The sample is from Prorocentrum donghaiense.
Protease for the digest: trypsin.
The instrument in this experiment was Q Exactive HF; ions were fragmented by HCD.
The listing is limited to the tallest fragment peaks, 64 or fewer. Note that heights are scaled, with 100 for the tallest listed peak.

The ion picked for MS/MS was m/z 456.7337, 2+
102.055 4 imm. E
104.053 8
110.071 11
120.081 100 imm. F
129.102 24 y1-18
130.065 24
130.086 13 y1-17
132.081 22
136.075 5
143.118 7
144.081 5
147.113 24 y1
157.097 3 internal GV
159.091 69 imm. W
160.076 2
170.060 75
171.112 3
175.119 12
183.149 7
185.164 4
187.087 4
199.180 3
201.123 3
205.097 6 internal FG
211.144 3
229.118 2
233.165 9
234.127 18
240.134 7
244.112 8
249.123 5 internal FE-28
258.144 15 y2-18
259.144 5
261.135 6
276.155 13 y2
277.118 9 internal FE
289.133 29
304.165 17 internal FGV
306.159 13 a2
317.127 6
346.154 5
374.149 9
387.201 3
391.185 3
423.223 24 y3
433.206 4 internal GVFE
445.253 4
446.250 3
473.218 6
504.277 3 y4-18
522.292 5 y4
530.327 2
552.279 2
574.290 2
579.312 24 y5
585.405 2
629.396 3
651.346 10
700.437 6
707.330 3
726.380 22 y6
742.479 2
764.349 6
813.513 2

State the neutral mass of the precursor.
Neutral mass: 911.453 Da; formula: (m/z − 1.00728) × 2.

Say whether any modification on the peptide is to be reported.
Nope.

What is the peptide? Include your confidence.
WFGVFEK - 99%

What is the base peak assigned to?
For m/z 120.081, the assignment is imm. F: the immonium ion of phenylalanine.

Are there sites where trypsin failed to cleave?
Count: 0.

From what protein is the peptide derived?
GST C-terminal domain-containing protein (PCOR1329_LOCUS56322, A0ABN9VB81, Prorocentrum cordatum), residues 74 to 80.

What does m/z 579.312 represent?
The m/z 579.312 peak is y5, meaning the last 5 residues (GVFEK), charge 1+.